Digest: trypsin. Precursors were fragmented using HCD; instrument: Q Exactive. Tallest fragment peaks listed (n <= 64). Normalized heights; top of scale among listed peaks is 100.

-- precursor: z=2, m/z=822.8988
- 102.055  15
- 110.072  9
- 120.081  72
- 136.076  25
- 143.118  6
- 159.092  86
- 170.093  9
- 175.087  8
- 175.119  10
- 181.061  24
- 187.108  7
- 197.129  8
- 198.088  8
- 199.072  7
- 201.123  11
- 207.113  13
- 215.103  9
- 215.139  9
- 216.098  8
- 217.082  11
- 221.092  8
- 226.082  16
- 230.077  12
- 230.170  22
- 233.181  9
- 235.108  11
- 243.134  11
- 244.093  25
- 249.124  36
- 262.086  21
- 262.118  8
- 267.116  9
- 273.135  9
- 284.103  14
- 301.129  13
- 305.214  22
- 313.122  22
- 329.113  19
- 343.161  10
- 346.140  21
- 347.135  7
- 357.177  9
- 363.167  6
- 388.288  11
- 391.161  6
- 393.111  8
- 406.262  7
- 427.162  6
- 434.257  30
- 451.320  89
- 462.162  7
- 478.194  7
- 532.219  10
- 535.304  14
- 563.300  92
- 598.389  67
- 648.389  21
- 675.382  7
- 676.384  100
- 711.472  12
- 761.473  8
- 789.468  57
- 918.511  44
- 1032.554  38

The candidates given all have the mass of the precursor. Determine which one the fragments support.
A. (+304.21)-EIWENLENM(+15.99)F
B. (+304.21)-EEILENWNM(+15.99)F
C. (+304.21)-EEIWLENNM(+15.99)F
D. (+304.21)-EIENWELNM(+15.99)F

B ((+304.21)-EEILENWNM(+15.99)F).

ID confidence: 99%
Peak labels: 102.06 immonium E; 120.08 immonium F; 159.09 immonium W; 215.14 internal EI-CO; 216.10 internal EN-CO; 226.08 internal EN-H2O; 243.13 internal EI; 244.09 internal EN; 249.12 y2-CH4SO; 262.09 internal NM(+15.99); 273.14 internal NW-CO; 301.13 internal NW; 305.21 tag ion; 313.12 y2; 357.18 internal LEN; 363.17 y3-CH4SO; 406.26 a1; 427.16 y3; 434.26 b1; 535.30 a2; 563.30 b2; 648.39 a3; 676.38 b3; 761.47 a4; 789.47 b4; 918.51 b5; 1032.55 b6